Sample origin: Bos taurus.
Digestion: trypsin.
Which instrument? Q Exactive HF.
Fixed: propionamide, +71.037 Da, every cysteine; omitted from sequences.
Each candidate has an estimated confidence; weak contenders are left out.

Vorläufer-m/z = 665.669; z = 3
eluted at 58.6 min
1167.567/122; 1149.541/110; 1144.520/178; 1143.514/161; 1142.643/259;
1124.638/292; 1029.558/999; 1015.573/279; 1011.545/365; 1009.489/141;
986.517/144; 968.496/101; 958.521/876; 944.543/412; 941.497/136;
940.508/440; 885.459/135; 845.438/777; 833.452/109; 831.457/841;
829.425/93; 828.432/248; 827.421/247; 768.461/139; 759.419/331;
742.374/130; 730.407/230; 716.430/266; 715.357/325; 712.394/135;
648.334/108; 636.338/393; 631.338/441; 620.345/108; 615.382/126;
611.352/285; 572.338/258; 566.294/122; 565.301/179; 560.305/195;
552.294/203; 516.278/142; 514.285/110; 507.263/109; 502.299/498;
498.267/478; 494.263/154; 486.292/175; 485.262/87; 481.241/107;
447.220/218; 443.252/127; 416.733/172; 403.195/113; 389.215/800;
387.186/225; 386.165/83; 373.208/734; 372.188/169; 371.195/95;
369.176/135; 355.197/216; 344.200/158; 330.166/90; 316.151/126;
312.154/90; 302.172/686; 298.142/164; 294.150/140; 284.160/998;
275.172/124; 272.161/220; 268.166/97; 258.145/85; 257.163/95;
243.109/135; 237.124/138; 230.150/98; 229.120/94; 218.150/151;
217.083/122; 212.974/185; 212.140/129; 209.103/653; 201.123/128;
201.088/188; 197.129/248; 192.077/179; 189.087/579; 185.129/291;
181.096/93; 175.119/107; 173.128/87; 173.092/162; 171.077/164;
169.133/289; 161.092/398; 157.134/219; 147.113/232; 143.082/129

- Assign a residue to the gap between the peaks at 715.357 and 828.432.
  The gap comes to 113.075. The residue that fits is leucine or isoleucine (L/I), residue mass 113.084.

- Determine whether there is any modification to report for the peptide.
  Negative.

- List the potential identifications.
  * AHPVFYLGTYSQALNDAK, probability 99%

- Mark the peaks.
  147.113: y1, 201.123: y2-NH3, 209.103: b2, 218.150: y2, 316.151: y3-NH3, 371.195: y7-H2O²⁺, 447.220: y4, 552.294: b5, 560.305: y5, 631.338: y6, 715.357: b6, 742.374: y7-NH3, 828.432: b7, 845.438: y15²⁺, 885.459: b8, 958.521: a9, 968.496: b9-H2O, 986.517: b9, 1009.489: y9, 1149.541: y11-H2O, 1167.567: y11